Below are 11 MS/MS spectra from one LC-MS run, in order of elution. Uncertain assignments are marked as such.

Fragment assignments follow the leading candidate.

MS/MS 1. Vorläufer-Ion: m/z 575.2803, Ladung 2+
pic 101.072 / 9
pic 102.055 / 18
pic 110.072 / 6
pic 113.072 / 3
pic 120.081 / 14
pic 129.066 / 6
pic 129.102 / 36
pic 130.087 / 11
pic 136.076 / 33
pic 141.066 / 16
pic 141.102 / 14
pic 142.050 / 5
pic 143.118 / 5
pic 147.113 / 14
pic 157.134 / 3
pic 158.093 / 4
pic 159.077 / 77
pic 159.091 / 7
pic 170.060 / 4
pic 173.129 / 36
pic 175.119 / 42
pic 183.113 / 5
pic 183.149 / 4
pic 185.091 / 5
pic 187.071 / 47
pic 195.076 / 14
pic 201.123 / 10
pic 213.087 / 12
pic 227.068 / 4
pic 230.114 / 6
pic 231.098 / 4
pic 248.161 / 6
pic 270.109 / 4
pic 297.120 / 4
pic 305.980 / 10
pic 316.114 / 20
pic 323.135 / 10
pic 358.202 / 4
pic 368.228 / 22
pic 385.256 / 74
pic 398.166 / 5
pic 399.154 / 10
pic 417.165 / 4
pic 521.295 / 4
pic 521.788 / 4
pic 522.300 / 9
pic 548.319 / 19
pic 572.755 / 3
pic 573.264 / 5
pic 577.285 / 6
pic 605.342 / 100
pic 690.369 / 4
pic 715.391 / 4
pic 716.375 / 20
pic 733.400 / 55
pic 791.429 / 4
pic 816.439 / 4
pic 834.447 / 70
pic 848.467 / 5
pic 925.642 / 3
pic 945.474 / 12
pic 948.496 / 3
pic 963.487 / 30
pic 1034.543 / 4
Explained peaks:
mz,ion
101.072,Q immonium
102.055,E immonium
136.076,Y immonium
158.093,y1-NH3+
159.077,a2+
175.119,y1+
187.071,b2+
213.087,int(ET-H2O)
230.114,int(TQ)
231.098,int(ET)
316.114,b3+
368.228,y3-NH3+
385.256,y3+
399.154,b4-H2O+
417.165,b4+
548.319,y4+
605.342,y5+
716.375,y6-NH3+
733.400,y6+
816.439,y7-H2O+
834.447,y7+
945.474,y8-H2O+
963.487,y8+
Matches: {"N(+0.98)AETQGYPIR": "99%"}
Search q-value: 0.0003; Source protein: Ferredoxin/flavodoxin oxidoreductase,beta subunit (CD630_01170, Q18CK7); Taxon: Clostridioides difficile

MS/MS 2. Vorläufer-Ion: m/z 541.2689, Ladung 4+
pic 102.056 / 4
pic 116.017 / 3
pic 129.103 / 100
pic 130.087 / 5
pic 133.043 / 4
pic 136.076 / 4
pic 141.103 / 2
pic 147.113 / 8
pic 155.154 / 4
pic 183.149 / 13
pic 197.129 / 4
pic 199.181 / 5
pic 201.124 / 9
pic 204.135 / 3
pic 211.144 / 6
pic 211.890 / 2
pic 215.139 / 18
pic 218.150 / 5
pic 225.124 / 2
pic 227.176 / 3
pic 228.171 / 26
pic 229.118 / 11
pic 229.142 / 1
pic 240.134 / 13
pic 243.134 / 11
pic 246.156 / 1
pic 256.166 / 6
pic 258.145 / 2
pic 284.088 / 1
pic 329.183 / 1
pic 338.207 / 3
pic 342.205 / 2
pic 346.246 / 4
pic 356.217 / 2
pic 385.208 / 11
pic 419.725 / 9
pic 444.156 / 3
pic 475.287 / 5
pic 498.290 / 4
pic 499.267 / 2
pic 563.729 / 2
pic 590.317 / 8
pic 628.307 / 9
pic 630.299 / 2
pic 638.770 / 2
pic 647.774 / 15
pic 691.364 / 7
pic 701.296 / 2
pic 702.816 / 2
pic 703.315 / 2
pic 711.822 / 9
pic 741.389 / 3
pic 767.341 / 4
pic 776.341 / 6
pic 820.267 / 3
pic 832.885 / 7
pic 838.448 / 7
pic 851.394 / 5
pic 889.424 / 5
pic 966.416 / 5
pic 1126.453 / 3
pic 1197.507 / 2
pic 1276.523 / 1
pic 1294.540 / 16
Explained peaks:
mz,ion
102.056,E immonium
129.103,a1+
130.087,y1-NH3+
133.043,C(cam) immonium
147.113,y1+
199.181,int(LL-CO)
201.124,y2-NH3+
215.139,int(EL-CO)
218.150,y2+
225.124,int(EL-H2O)
227.176,int(LL)
228.171,a2+
229.118,int(VE)
229.142,y4-H2O++
240.134,int(EK-H2O)
243.134,int(EL)
256.166,b2+
258.145,int(EK)
329.183,int(EKA)
338.207,int(ELL-H2O)
342.205,int(VEL)
346.246,y3+
356.217,int(ELL)
385.208,b3+
444.156,int(PAC(+57.02)D)
475.287,y4+
498.290,b4+
563.729,y9++
590.317,y5+
638.770,y11-H2O++
647.774,y11++
691.364,y6+
702.816,y12-H2O++
703.315,y12-NH3++
711.822,y12++
767.341,y13-H2O++
776.341,y13++
832.885,y14++
851.394,y7+
889.424,y15++
966.416,y8+
1126.453,y9+
1276.523,y11-H2O+
1294.540,y11+
Matches: {"(+57.02)-VVELLEKPAC(+57.02)DC(+57.02)TDEKAK": "70%"}

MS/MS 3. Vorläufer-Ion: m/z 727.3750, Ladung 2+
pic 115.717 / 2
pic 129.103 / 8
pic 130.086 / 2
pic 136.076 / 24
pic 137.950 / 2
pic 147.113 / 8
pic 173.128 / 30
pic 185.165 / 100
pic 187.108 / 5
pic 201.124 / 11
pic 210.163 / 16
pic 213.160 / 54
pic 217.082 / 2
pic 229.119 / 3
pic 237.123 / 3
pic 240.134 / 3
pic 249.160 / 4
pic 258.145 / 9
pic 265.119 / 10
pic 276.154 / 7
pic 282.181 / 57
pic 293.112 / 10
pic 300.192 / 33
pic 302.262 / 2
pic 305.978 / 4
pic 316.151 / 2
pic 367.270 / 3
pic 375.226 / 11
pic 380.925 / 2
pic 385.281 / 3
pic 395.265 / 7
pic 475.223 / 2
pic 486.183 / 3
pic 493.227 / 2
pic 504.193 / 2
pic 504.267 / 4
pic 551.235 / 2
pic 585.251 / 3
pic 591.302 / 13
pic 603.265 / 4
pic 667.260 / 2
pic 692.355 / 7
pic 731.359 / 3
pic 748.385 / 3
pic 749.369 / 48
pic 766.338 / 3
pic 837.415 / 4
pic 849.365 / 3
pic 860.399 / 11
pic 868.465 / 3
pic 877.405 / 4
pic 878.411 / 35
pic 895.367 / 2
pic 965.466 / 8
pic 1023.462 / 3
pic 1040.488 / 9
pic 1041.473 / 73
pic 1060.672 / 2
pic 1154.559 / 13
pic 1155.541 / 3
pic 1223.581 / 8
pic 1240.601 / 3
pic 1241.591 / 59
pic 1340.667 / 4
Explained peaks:
mz,ion
129.103,y1-H2O+
130.086,y1-NH3+
136.076,Y immonium
147.113,y1+
173.128,int(SI-CO)
185.165,a2+
187.108,int(VS)
201.124,int(SI)
213.160,b2+
217.082,int(SE)
229.119,int(EV)
258.145,y2-H2O+
265.119,int(YE-CO)
276.154,y2+
282.181,b3-H2O+
293.112,int(YE)
300.192,b3+
316.151,int(SEV)
375.226,y3+
395.265,b4-H2O+
493.227,int(SIYE)
504.267,y4+
591.302,y5+
692.355,y6+
731.359,y7-H2O+
749.369,y7+
860.399,y8-H2O+
878.411,y8+
1023.462,y9-H2O+
1041.473,y9+
1154.559,y10+
1223.581,y11-H2O+
1241.591,y11+
1340.667,y12+
Matches: {"IVSIYEGTSEVQ(+0.98)K": "99%"}
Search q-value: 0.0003; Source protein: Acyl-CoA dehydrogenase, short-chain specific (acdB, Q188I5); Taxon: Clostridioides difficile

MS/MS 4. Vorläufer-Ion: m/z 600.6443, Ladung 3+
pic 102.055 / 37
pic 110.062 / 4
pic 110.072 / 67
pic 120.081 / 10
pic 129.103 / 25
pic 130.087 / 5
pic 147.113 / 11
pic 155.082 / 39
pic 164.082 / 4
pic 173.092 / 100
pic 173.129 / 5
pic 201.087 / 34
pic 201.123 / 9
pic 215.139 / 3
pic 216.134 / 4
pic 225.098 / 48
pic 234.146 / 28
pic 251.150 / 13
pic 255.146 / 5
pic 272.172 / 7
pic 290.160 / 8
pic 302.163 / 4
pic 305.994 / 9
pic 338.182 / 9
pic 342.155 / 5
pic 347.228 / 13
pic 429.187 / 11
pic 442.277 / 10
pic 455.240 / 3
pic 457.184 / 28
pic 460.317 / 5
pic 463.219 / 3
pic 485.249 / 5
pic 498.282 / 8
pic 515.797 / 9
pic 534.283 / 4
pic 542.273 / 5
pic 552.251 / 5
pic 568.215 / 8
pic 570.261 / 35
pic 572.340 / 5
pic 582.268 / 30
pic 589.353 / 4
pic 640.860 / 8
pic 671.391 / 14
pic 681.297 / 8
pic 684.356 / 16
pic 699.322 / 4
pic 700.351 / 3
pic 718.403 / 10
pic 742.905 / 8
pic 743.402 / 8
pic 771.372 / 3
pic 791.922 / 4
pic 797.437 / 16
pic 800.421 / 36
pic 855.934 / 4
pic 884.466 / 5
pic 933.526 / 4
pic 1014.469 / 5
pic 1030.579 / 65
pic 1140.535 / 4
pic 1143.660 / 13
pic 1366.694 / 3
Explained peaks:
mz,ion
102.055,E immonium
110.072,H immonium
120.081,F immonium
129.103,y1-H2O+
130.087,y1-NH3+
147.113,y1+
173.092,a2+
173.129,int(LS-CO)
201.087,b2+
201.123,int(LS)
216.134,y2-H2O+
234.146,y2+
251.150,int(HL)
342.155,int(GFH)
347.228,y3+
455.240,int(GFHL)
457.184,int(N(+0.98)GFH)
460.317,y4+
515.797,y9++
572.340,y10++
589.353,y5+
640.860,y11++
684.356,int(PSKEEI)
718.403,y6+
742.905,y13++
743.402,y13++ M+1
791.922,y14-NH3++
800.421,y14++
855.934,y15-H2O++
933.526,y8+
1030.579,y9+
1143.660,y10+
Matches: {"AEN(+0.98)GFHLPSKEEILSK": "90%"}
Source protein: Aminotransferase (aspB, Q18BK6); Taxon: Clostridioides difficile

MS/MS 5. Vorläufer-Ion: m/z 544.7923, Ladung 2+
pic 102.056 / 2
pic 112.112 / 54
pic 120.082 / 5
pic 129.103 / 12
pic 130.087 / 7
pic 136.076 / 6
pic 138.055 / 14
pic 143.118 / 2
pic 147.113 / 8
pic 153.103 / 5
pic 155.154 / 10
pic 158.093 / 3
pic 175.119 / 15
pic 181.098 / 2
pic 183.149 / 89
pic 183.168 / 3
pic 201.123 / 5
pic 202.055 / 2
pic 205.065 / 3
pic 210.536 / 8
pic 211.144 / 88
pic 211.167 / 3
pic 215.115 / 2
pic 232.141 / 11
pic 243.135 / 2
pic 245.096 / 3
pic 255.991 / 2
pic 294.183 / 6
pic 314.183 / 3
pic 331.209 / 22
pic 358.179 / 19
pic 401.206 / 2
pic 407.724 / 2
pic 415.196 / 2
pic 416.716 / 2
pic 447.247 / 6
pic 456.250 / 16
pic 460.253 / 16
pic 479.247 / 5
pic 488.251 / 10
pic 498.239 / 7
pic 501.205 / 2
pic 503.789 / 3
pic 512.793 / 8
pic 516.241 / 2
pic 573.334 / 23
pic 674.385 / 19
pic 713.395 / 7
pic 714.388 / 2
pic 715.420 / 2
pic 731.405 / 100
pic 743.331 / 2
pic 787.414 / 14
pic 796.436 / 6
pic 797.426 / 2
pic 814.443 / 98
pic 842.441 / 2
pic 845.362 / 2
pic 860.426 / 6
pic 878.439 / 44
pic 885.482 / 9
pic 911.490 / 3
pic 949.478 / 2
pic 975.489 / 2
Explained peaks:
mz,ion
102.056,E immonium
112.112,a1+
158.093,y1-NH3+
175.119,y1+
183.149,a2+
205.065,int(M(+15.99)G)
211.144,b2+
215.115,y2-NH3+
232.141,y2+
243.135,int(LE)
294.183,b3-CH4SO+
314.183,y3-NH3+
331.209,y3+
358.179,b3+
401.206,int(GTLE)
460.253,y4+
498.239,b5-H2O+
512.793,precursor-CH4SO++
573.334,y5+
674.385,y6+
713.395,y7-H2O+
731.405,y7+
814.443,y8-CH4SO+
860.426,y8-H2O+
878.439,y8+
885.482,y9-CH4SO+
949.478,y9+
Matches: {"(+26.02)-IAM(+15.99)GTLEVGR": "80%"}

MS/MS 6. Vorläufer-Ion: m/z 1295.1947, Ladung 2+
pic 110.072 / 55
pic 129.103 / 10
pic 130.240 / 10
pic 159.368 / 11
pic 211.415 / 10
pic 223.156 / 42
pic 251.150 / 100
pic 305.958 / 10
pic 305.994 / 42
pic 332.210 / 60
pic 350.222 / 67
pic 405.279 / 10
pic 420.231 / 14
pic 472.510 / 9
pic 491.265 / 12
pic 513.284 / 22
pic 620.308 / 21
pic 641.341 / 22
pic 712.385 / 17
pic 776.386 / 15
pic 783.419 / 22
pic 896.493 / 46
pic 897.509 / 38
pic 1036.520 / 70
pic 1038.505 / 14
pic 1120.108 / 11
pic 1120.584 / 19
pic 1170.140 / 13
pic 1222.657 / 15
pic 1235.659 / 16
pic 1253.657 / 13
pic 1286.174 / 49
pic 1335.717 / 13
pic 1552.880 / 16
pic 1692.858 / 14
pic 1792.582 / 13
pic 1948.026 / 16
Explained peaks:
mz,ion
110.072,H immonium
129.103,y1-H2O+
223.156,a2+
251.150,b2+
332.210,b3-H2O+
350.222,b3+
420.231,y4+
491.265,y5+
513.284,b4+
620.308,y6+
641.341,b5+
712.385,b6+
776.386,y8+
783.419,b7+
896.493,b8+
1036.520,y10+
1120.108,b21++
1235.659,b11-H2O+
1253.657,b11+
Matches: {"HLVYQAAINKDLGKPYGVEAAMAK as its M+2 isotope": "99%"}
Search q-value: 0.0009; Source protein: Butyryl-CoA dehydrogenase (bcd2, Q18AQ1); Taxon: Clostridioides difficile

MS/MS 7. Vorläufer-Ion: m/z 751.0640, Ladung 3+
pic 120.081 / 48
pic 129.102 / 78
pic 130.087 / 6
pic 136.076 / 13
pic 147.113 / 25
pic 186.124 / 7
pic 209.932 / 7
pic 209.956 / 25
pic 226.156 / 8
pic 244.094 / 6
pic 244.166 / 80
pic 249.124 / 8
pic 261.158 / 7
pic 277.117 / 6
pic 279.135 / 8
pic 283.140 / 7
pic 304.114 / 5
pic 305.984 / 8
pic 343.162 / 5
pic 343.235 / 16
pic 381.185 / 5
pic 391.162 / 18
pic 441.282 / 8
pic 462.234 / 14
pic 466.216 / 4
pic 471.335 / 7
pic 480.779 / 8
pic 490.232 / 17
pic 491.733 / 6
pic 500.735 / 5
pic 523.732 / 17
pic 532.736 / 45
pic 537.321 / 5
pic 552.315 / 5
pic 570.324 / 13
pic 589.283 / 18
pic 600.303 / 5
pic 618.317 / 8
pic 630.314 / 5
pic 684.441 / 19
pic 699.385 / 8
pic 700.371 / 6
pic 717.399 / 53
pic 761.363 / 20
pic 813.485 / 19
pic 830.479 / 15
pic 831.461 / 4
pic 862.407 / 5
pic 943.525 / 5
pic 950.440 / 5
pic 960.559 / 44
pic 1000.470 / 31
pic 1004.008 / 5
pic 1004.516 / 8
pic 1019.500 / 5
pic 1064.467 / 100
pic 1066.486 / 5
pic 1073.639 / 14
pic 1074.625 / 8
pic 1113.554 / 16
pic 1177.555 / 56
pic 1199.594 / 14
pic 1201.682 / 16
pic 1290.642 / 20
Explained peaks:
mz,ion
120.081,F immonium
129.102,y1-H2O+
130.087,y1-NH3+
147.113,y1+
226.156,y2-H2O+
244.094,int(EN)
244.166,y2+
249.124,int(FE-CO)
261.158,int(IF)
277.117,int(FE)
304.114,int(TSD)
343.162,int(ENV)
343.235,y3+
381.185,b7++
391.162,int(FEN)
441.282,int(NVKV)
466.216,b9-H2O++
471.335,y4+
480.779,y8++
490.232,int(FENV)
523.732,b10-H2O++
532.736,b10++
537.321,y9++
589.283,b11++
684.441,y6+
761.363,b7+
813.485,y7+
862.407,b8+
943.525,y8-NH3+
960.559,y8+
1000.470,b10-CH4SO+
1004.008,b18++
1004.516,b18++ M+1
1064.467,b10+
1073.639,y9+
1113.554,b11-CH4SO+
1177.555,b11+
1290.642,b12+
Matches: {"M(+15.99)GIRGTETSDLIFENVKVPK as its M+1 isotope": "99%"}
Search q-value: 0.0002; Source protein: Acyl-CoA dehydrogenase, short-chain specific (acdB, Q188I5); Taxon: Clostridioides difficile

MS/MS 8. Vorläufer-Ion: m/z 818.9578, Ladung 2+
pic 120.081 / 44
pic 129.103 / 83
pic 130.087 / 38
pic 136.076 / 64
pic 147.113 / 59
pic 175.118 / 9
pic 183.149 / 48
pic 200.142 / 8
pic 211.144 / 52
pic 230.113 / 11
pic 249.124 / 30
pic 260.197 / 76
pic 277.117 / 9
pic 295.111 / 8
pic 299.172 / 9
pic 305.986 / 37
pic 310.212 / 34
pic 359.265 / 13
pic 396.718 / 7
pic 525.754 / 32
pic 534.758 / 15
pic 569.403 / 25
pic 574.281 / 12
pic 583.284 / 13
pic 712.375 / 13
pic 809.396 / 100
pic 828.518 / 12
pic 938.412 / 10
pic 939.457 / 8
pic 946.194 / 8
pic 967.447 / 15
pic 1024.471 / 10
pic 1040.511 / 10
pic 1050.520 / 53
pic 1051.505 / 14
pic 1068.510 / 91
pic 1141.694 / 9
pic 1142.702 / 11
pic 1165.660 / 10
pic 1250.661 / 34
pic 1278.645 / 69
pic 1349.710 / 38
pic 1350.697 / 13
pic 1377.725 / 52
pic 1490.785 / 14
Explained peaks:
mz,ion
120.081,F immonium
129.103,y1-H2O+
130.087,y1-NH3+
136.076,Y immonium
147.113,y1+
183.149,int(PL-CO)
211.144,int(PL)
260.197,y2+
310.212,int(PLV)
359.265,y3+
525.754,b9-H2O++
534.758,b9++
569.403,y5+
574.281,b10-H2O++
583.284,b10++
809.396,b6+
828.518,y8+
967.447,b8+
1040.511,a9+
1068.510,b9+
1278.645,b11+
1349.710,y12-H2O+
1350.697,y12-NH3+
1377.725,b12+
1490.785,b13+
Matches: {"RIYFNN(+0.98)SATPLVLK": "90%", "RIYFN(+0.98)NSATPLVLK": "5%"}
Source protein: Aminotransferase (CD630_30320, Q184M0); Taxon: Clostridioides difficile

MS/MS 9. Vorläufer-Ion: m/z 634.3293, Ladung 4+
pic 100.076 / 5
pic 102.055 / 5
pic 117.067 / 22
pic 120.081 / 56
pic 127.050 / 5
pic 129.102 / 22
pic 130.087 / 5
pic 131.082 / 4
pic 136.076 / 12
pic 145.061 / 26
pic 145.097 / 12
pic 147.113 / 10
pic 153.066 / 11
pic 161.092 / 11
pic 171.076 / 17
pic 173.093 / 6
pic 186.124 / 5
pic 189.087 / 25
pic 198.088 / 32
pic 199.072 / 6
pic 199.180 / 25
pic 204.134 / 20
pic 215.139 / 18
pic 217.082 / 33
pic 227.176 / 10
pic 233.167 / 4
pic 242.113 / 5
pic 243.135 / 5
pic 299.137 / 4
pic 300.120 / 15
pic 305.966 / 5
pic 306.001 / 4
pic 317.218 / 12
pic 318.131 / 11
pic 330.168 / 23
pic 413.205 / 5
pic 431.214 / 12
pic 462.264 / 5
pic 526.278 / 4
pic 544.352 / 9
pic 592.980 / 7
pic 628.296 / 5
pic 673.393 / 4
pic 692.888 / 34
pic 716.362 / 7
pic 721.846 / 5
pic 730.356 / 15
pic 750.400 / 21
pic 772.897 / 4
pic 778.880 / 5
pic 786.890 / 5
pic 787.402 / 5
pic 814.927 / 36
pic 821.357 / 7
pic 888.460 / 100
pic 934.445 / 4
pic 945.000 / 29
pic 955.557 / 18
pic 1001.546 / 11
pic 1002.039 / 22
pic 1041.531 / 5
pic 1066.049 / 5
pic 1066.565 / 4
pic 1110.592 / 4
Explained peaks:
mz,ion
102.055,E immonium
117.067,a2+
120.081,F immonium
127.050,b2-H2O+
129.102,y1-H2O+
130.087,y1-NH3+
145.061,b2+
145.097,int(AT-CO)
147.113,y1+
161.092,int(TS-CO)
171.076,int(TS-H2O)
173.093,int(AT)
186.124,y2-H2O+
189.087,int(TS)
198.088,b3-H2O+
199.072,int(SE-H2O)
199.180,int(LI-CO)
204.134,y2+
215.139,int(EL-CO)
217.082,int(SE)
227.176,int(LI)
243.135,int(EL)
299.137,b4-H2O+
300.120,int(TSE-H2O)
317.218,y3+
318.131,int(TSE)
330.168,int(SEL)
431.214,int(TSEL)
462.264,y11+++
544.352,y5+
628.296,b7-H2O+
673.393,y6+
692.888,y11++
750.400,y12++
814.927,y13++
888.460,y14++
945.000,y15++
955.557,y8+
1001.546,y16++
1002.039,y16++ M+1
Matches: {"GSATSELIFEDC(+57.02)RIPK(+57.02)ENLLGK": "65%", "GSATSELIFEDC(+57.02)RIPKE(+57.02)NLLGK": "5%"}

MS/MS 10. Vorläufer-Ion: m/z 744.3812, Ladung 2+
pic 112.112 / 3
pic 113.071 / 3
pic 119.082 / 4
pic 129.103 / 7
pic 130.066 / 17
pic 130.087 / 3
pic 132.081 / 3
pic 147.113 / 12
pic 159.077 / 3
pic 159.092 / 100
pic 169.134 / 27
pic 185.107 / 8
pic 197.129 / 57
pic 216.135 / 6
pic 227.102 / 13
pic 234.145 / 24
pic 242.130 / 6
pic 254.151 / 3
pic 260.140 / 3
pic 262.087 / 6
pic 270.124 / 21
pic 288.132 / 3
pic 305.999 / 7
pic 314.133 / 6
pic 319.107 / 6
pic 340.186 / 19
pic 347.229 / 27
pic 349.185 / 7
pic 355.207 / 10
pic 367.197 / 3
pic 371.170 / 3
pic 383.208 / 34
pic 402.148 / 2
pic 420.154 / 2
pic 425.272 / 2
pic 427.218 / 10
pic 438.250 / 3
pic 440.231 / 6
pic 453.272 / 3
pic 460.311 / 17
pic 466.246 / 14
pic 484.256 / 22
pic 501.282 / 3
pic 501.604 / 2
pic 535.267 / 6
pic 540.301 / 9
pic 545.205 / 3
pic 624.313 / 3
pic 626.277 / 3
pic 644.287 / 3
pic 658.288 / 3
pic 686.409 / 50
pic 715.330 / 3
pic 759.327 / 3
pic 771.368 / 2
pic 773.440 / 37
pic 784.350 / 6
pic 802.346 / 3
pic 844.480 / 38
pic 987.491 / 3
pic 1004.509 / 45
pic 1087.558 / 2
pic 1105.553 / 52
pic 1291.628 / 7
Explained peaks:
mz,ion
112.112,a1+
129.103,y1-H2O+
130.087,y1-NH3+
147.113,y1+
159.077,int(AS)
159.092,W immonium
169.134,a2+
197.129,b2+
216.135,y2-H2O+
227.102,int(PE)
234.145,y2+
260.140,int(WT-CO)
262.087,int(TC(+57.02))
270.124,int(WT-H2O)
288.132,int(WT)
314.133,int(SPE)
319.107,int(C(+57.02)AS)
340.186,int(PEI)
347.229,y3+
383.208,b3+
420.154,int(TC(+57.02)AS)
427.218,int(SPEI)
453.272,int(PEIL)
460.311,y4+
466.246,b4-H2O+
484.256,b4+
540.301,int(PEILS)
626.277,b5-H2O+
644.287,b5+
686.409,y6+
715.330,b6+
773.440,y7+
784.350,b7-H2O+
844.480,y8+
987.491,y9-NH3+
1004.509,y9+
1105.553,y10+
1291.628,y11+
Matches: {"(+26.02)-LGWTC(+57.02)ASPEILSK": "85%"}
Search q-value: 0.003; Source protein: Aminotransferase (CD630_36640, Q181R8); Taxon: Clostridioides difficile

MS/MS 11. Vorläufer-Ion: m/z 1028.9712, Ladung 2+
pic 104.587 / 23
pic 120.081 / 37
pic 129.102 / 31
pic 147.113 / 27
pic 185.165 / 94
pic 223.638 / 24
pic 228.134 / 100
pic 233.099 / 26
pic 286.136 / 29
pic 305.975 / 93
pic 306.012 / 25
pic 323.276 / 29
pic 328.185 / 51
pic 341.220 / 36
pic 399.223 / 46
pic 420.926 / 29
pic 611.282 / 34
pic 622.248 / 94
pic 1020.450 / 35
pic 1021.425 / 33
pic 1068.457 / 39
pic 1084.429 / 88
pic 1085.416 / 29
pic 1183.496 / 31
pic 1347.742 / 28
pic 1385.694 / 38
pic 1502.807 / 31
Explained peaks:
mz,ion
129.102,y1-H2O+
147.113,y1+
185.165,a2+
328.185,b3+
399.223,b4+
622.248,y5+
1084.429,y9+
1183.496,y10+
Matches: {"IVDAMTELVSM(+15.99)DIC(+57.02)EDAK as its M+1 isotope": "90%"}
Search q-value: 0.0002; Source protein: Pyruvate:ferredoxin oxidoreductase (pfo, Q183B6); Taxon: Clostridioides difficile

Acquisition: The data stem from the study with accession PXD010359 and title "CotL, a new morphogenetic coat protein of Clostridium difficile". Origin (species): Clostridioides difficile 630. Recorded for this sample: strain: 630; material: spores; extract: total spore proteins, urea 8 M. Digestion was done with trypsin. The fragmentation method was HCD, and the measurements were made on Q Exactive HF.